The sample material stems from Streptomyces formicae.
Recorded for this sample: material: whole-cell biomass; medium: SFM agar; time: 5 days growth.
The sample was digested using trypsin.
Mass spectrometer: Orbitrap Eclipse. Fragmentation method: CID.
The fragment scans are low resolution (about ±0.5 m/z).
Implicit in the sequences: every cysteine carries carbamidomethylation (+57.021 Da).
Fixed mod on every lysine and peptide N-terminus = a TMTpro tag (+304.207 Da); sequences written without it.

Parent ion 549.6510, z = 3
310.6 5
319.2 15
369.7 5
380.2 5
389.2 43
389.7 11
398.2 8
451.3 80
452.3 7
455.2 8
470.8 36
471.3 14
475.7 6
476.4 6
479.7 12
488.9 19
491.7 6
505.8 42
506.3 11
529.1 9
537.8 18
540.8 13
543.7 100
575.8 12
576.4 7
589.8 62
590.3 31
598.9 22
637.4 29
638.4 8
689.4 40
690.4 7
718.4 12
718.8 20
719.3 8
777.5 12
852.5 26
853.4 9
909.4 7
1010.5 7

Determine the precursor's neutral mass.
1645.931 Da, found by subtracting 1.00728 from the m/z and multiplying the difference by 3.

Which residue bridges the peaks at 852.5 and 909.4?
The gap amounts to 56.9; the matching residue is glycine (G) at residue mass 57.0.

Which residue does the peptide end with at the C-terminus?
That is lysine (K).

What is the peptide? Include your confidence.
1) VEGVYGTWK (almost certain)

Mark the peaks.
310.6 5 unassigned
319.2 15 y2^2+
369.7 5 y3^2+
380.2 5 unassigned
389.2 43 y4-18^2+
389.7 11 unassigned
398.2 8 y4^2+
451.3 80 y1
452.3 7 y1 M+1
455.2 8 b6^2+
470.8 36 y5-18^2+
471.3 14 unassigned
475.7 6 unassigned
476.4 6 unassigned
479.7 12 y5^2+
488.9 19 unassigned
491.7 6 unassigned
505.8 42 b7^2+
506.3 11 unassigned
529.1 9 y6^2+
537.8 18 unassigned
540.8 13 unassigned
543.7 100 precursor-18^3+
575.8 12 unassigned
576.4 7 unassigned
589.8 62 b8-18^2+
590.3 31 b3
598.9 22 b8^2+
637.4 29 y2
638.4 8 y2 M+1
689.4 40 b4
690.4 7 b4 M+1
718.4 12 unassigned
718.8 20 unassigned
719.3 8 unassigned
777.5 12 unassigned
852.5 26 b5
853.4 9 b5 M+1
909.4 7 b6
1010.5 7 b7

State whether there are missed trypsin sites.
No site was missed.

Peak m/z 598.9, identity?
Peak at m/z 598.9, assigned b8^2+: the first 8 residues (VEGVYGTW), charge 2+.

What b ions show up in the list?
b3, b4, b5, b6, b7 and b8.

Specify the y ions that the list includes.
y1, y2, y3, y4, y5 and y6.